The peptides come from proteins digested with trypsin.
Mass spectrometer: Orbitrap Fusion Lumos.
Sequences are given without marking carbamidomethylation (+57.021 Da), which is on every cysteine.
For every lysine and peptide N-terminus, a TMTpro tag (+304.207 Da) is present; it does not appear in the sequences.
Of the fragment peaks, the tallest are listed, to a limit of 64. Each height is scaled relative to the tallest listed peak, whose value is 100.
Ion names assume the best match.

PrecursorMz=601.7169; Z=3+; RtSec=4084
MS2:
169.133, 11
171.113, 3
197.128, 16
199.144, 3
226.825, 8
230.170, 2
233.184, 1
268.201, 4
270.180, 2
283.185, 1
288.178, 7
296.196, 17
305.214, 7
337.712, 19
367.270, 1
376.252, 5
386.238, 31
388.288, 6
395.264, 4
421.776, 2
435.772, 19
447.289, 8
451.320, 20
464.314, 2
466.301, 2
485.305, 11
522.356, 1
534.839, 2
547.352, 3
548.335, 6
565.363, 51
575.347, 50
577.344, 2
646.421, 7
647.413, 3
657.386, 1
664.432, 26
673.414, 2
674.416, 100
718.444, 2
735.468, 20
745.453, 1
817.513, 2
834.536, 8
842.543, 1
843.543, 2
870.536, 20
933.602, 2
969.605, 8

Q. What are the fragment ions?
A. 451.320 [y1 +K], 565.363 [y2 +N], 283.185 [y2^2], 664.432 [y3 +V], 735.468 [y4 +A], 834.536 [y5 +V], 933.602 [y6 +V], 376.252 [b1 +A], 447.289 [b2 +A], 575.347 [b3 +Q], 674.416 [b4 +V], 870.536 [b6 +PV], 969.605 [b7 +V], 548.335 [y2-17], 646.421 [y3-18], 718.444 [y4-17], 817.513 [y5-17], 657.386 [b4-17], 547.352 [a3], 842.543 [a6], 169.133 [internal VP-28], 171.113 [internal VA], 197.128 [internal VP], 199.144 [internal VV], 270.180 [internal VVA], 296.196 [internal VPV], 395.264 [internal VPVV], 466.301 [internal PVVVA], 305.214 [tag ion]

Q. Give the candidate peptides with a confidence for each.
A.
* AAQVPVVVAVNK (confidence 0.99)

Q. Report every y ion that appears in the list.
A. y1, y2, y3, y4, y5 and y6.

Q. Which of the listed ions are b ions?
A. b1, b2, b3, b4, b6 and b7.